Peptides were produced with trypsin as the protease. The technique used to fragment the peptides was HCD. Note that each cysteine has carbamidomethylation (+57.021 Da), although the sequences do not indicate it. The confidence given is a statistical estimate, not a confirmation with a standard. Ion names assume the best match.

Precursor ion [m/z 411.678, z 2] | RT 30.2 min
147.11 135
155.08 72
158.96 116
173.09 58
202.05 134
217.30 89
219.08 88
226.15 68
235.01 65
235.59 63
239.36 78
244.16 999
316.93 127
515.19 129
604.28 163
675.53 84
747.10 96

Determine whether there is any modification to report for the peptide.
The answer is yes: oxidation on M2.

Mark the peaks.
147.11 -> y1; 244.16 -> y2; 604.28 -> y5; 219.08 -> b2; 226.15 -> y2-H2O; 155.08 -> b2-CH4SO; 515.19 -> b5-CH4SO

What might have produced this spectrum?
AM[Oxidation]MNDPK
Confidence: secure, 99%

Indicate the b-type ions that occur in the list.
b2.

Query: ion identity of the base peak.
The m/z 244.16 peak is y2, meaning the last 2 residues (PK), charge 1+.

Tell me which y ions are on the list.
y1, y2 and y5.